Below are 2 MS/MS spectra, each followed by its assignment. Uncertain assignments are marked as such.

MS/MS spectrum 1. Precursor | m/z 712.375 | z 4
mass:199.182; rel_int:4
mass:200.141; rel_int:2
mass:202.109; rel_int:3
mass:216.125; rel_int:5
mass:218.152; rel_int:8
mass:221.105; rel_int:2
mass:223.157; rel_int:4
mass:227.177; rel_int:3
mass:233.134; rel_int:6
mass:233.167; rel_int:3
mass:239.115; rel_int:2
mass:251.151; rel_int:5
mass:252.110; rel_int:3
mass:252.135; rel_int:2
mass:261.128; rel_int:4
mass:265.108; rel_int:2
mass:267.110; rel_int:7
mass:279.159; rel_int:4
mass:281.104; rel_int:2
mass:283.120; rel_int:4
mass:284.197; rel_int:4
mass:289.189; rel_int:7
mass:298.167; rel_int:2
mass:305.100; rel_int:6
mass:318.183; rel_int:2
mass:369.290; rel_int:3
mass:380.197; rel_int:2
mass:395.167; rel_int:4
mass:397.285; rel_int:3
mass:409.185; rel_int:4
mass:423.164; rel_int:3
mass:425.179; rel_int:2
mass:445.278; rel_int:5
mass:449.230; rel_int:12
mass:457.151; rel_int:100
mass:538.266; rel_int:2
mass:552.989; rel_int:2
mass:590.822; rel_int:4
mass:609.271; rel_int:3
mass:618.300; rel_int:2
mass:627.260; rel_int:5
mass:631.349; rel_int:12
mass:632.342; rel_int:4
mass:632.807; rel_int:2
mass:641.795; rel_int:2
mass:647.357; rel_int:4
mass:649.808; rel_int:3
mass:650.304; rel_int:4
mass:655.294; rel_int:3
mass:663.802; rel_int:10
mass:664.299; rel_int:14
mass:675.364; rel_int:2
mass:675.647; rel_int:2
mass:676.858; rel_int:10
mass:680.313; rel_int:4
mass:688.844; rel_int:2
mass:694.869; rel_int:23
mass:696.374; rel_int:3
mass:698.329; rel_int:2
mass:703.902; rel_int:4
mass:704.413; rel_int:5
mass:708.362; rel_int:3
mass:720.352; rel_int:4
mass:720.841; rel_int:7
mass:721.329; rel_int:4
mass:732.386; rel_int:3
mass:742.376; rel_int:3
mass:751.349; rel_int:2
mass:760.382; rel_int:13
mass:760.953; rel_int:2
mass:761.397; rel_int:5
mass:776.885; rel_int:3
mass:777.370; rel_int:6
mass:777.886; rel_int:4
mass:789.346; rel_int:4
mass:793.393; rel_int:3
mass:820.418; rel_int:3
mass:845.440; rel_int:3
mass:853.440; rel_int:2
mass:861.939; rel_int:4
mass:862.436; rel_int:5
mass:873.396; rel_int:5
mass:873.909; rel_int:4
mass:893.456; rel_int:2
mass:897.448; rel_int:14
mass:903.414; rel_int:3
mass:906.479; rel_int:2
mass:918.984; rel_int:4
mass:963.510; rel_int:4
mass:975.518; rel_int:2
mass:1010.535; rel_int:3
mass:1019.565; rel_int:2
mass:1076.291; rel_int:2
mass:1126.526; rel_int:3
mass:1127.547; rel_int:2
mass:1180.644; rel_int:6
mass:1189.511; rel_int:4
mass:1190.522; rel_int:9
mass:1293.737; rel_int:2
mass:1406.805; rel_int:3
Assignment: M[+15.9949]LNHN[+0.9840]YIGTEHILLGLIHEGEGVAAK (60%); or M[+15.9949]LN[+0.9840]HNYIGTEHILLGLIHEGEGVAAK (35%)
The fragments leave the site open.
Marked peaks for the first candidate:
218.152: y2
289.189: y3
445.278: y5
631.349: y7
760.382: y8
897.448: y9
449.230: y9++
1010.535: y10
1180.644: y12
590.822: y12++
1293.737: y13
647.357: y13++
1406.805: y14
703.902: y14++
552.989: y16+++
261.128: b2
627.260: b5
903.414: b7
1190.522: b10
664.299: b11++
720.841: b12++
777.370: b13++
862.436: b15++
918.984: b16++
975.518: b17++
696.374: b18+++
820.418: b22+++
853.440: b23+++
200.141: y2-H2O
742.376: y8-H2O
963.510: y19-H2O++
1126.526: b10-CH4SO
655.294: b11-H2O++
233.134: a2
284.197: internal LLG
380.197: internal EHI
397.285: internal ILLG
425.179: internal GTEH

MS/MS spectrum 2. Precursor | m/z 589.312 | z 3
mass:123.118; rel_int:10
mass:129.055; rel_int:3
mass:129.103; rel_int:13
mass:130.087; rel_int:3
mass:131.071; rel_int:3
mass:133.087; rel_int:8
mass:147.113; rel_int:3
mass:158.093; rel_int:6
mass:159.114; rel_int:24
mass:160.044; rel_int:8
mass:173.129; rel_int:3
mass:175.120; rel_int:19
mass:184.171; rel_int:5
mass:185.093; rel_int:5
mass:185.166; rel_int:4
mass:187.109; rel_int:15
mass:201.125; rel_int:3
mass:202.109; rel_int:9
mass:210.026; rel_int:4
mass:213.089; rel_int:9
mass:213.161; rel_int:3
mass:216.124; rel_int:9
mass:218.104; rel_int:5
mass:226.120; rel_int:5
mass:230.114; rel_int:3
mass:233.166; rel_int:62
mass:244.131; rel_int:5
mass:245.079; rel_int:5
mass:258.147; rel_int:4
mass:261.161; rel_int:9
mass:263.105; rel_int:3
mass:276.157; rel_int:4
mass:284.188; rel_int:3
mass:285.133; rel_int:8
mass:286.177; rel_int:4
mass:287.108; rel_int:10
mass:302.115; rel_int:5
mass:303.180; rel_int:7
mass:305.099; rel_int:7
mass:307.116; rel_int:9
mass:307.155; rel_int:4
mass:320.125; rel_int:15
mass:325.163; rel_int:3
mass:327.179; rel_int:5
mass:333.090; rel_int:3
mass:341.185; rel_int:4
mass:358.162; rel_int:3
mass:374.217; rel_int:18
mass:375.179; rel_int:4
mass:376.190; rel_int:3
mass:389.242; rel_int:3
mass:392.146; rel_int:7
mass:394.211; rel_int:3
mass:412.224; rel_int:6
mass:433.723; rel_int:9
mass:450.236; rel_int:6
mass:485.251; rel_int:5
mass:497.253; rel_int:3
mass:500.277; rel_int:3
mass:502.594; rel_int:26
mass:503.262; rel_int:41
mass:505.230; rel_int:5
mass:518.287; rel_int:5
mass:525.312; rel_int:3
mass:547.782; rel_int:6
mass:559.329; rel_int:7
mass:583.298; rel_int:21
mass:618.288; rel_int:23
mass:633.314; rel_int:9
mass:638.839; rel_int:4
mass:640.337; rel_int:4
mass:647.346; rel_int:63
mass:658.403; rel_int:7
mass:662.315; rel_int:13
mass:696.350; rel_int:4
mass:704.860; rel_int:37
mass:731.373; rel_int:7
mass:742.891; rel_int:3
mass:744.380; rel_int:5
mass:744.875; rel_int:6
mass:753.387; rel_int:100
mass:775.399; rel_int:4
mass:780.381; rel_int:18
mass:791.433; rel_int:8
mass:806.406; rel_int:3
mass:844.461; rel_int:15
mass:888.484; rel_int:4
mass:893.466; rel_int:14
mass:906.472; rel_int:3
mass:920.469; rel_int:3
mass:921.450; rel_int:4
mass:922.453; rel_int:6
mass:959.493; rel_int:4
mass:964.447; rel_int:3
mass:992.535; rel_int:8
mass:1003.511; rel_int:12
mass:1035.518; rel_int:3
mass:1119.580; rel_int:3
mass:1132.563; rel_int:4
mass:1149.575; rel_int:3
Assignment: FLPDKAIDLIDEAGAR with a sodium ion in place of a proton (+21.982 Da) (unlocalised) (90%)
Marked peaks:
175.120: y1
303.180: y3
374.217: y4
503.262: y5
618.288: y6
731.373: y7
844.461: y8
547.782: y10++
583.298: y11++
647.346: y12++
704.860: y13++
753.387: y14++
502.594: y14+++
261.161: b2
158.093: y1-NH3
485.251: y5-H2O
964.447: y9-NH3
638.839: y12-NH3++
696.350: y13-NH3++
744.380: y14-H2O++
744.875: y14-NH3++
233.166: a2
185.093: internal PD-CO
213.089: internal PD
244.131: internal DK
245.079: internal DE
341.185: internal PDK
358.162: internal IDE
412.224: internal PDKA
450.236: internal KAID[+21.9819]
662.315: internal PDKAID[+21.9819]

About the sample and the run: The sample originates from Mycolicibacterium smegmatis MC2 155. Interactome of the ClpC1 unfoldase in Mycolicibacterium smegmatis was profiled by co-immunoprecipitation of FLAG-tagged ClpC1 constructs and LC-MS/MS. Constructs were wild type, a Walker B trap mutant, the N-terminal domain only and the core without the N-terminal domain, with an empty-vector control, in biological triplicates. Sample conditions: strain: MC2155; treatment: anti-FLAG co-immunoprecipitation. Protease for the digest: trypsin. Instrument used: Q Exactive.